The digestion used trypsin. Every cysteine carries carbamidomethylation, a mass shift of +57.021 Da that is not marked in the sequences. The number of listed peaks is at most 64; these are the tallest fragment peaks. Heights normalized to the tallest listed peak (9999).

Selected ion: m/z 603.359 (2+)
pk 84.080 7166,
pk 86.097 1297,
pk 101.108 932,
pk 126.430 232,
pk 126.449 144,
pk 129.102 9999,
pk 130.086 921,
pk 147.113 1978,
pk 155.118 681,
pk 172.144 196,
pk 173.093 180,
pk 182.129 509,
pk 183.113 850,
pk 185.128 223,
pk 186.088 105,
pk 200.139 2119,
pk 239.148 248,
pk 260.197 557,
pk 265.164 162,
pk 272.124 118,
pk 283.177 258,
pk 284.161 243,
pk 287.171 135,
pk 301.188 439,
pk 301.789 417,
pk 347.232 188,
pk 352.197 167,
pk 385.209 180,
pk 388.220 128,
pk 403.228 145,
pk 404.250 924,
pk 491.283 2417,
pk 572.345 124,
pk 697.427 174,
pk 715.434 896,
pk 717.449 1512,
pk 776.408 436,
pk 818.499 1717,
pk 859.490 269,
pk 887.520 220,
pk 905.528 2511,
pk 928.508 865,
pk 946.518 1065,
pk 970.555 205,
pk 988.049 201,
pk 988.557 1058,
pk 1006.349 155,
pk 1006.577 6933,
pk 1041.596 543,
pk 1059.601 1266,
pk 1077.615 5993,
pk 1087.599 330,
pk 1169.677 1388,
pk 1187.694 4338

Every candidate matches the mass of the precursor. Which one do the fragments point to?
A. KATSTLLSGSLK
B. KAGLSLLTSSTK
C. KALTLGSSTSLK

(A)
b and y ions matched to peaks: 17 for A, 5 for B and 9 for C.

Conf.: 99%
Labelled peaks:
147.113	y1
260.197	y2
347.232	y3
404.250	y4
491.283	y5
717.449	y7
818.499	y8
905.528	y9
1006.577	y10
1077.615	y11
200.139	b2
301.188	b3
388.220	b4
715.434	b7
859.490	b9
946.518	b10
1059.601	b11
129.102	y1-H2O
130.086	y1-NH3
887.520	y9-H2O
988.557	y10-H2O
182.129	b2-H2O
183.113	b2-NH3
283.177	b3-H2O
284.161	b3-NH3
697.427	b7-H2O
928.508	b10-H2O
1041.596	b11-H2O
101.108	a1
172.144	a2
173.093	internal-AT
84.080	imm K-NH3
86.097	imm L/I